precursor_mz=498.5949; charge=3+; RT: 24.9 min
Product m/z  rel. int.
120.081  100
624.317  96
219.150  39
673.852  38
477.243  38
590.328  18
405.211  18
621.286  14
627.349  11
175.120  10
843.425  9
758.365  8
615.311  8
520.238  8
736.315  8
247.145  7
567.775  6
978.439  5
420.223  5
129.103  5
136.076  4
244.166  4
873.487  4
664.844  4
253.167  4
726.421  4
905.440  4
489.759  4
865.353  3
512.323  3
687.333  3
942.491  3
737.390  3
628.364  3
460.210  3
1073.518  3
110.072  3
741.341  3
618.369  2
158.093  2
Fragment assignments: imm F at 120.081, y1-NH3 at 158.093, y1 at 175.120, a2 at 219.150, b2 at 247.145, y3 at 405.211, internal LRIE at 512.323, y4 at 520.238, y9++ at 567.775, y10-H2O++ at 615.311, y5 at 621.286, y10++ at 624.317, y11-H2O++ at 664.844, y11++ at 673.852, y6 at 736.315, y7 at 865.353, b7 at 873.487, y8 at 978.439
Best hit: FVLRIEDTDTER
Certainty: firm
PTMs: none; Formula: C64H104N18O23; Theoretical neutral mass: 1492.7522 Da; Bonds covered: 10 of 11; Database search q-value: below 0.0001; Protein match: Glutamate--tRNA ligase (gltX, Q728Q1); Protein positions: 38-49; Precursor neutral mass: 1492.763 Da; Residues whose order the peaks leave open: T10-E11

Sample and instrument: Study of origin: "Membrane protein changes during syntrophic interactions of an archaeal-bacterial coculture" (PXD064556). Organisms in this study: Nitratidesulfovibrio vulgaris str. Hildenborough and Methanococcus maripaludis S2. Recorded for this sample: material: whole cells; medium: CCMA medium, anaerobic, 37 °C; time: stationary phase. Cleavage enzyme: trypsin. The measurements used Orbitrap Exploris 480 as the mass spectrometer and HCD for fragmentation.